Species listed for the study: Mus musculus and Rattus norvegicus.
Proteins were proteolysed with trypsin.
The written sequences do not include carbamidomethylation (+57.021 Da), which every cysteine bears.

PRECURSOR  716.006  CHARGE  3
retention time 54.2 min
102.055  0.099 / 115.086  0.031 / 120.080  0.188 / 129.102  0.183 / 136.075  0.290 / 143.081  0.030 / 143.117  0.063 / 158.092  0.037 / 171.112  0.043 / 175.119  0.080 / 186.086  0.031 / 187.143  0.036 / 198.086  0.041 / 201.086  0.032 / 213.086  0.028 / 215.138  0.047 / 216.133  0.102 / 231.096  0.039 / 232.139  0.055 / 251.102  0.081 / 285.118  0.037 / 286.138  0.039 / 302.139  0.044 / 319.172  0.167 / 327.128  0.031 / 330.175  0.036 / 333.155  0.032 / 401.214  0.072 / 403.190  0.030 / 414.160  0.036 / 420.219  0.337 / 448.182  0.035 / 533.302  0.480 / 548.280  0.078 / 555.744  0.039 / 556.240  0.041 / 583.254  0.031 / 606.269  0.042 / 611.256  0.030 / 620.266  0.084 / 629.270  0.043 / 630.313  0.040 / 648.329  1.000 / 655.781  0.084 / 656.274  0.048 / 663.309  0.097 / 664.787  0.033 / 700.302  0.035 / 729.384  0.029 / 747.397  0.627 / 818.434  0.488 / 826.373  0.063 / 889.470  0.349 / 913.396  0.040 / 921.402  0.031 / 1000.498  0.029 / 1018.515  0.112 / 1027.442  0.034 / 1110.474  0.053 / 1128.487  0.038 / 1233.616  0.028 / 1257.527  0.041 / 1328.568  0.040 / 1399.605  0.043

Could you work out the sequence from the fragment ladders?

The 3+ precursor at m/z 716.006 corresponds to a neutral mass of 2144.996 Da.

Reading from the C-terminal end, the y series starts at water plus a proton (19.018):
y1 175.119: +156.101 = R
y2 232.139: +57.020 = G
y3 319.172: +87.033 = S
y4 420.219: +101.047 = T
y5 533.302: +113.083 = L/I
y6 648.329: +115.027 = D
y7 747.397: +99.068 = V
y8 818.434: +71.037 = A
y9 889.470: +71.036 = A
y10 1018.515: +129.045 = E
y ion 1233.616: +215.101 = tentatively N + T, or Q + S, order unknown
Last y ion to MH+: 912.39 = unidentified residues

Reading the b ions from the N-terminus, with a proton (1.007) as the start:
b2 216.133: +215.126 = tentatively K + S, order unknown
b3 330.175: +114.042 = N
b4 401.214: +71.039 = A
b5 548.280: +147.066 = F
b6 663.309: +115.029 = D
b7 826.373: +163.064 = Y
b8 913.396: +87.023 = S
b ion 1027.442: +114.046 = a gap consistent with N, or G + G
b ion 1128.487: +101.045 = T
b ion 1257.527: +129.040 = E
b ion 1328.568: +71.041 = A
b ion 1399.605: +71.037 = A

That gives <215.126>NAFDYS<114.046>TEAAVDLTSGR; these steps do not settle the rest. Read L as L or I.

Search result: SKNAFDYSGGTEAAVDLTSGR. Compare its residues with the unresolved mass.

SK accounts for the 215.126 gap (calc. 215.127).
GG accounts for the 114.046 gap (calc. 114.043).
Whole peptide: calculated 2144.997 Da, measured 2144.996.

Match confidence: confident, 99%
Ions assigned:
  175.119 y1
  232.139 y2
  319.172 y3
  420.219 y4
  533.302 y5
  648.329 y6
  747.397 y7
  818.434 y8
  889.470 y9
  1018.515 y10
  1233.616 y13
  216.133 b2
  330.175 b3
  401.214 b4
  548.280 b5
  663.309 b6
  826.373 b7
  913.396 b8
  1027.442 b10
  1128.487 b11
  1257.527 b12
  629.270 b12++
  1328.568 b13
  664.787 b13++
  1399.605 b14
  700.302 b14++
  158.092 y1-NH3
  403.190 y4-NH3
  630.313 y6-H2O
  729.384 y7-H2O
  1000.498 y10-H2O
  1110.474 b11-H2O
  555.744 b11-H2O++
  556.240 b11-NH3++
  620.266 b12-H2O++
  655.781 b13-H2O++
  656.274 b13-NH3++
  115.086 internal AA-CO
  143.081 internal AA
  143.117 internal AV-CO
  171.112 internal AV
  186.086 internal NA
  187.143 internal LT-CO
  201.086 internal EA
  213.086 internal TE-H2O
  215.138 internal LT
  231.096 internal TE
  251.102 internal YS
  286.138 internal AVD
  302.139 internal TEA
  333.155 internal NAF
  448.182 internal NAFD
  102.055 Imm-E
  120.080 Imm-F
  136.075 Imm-Y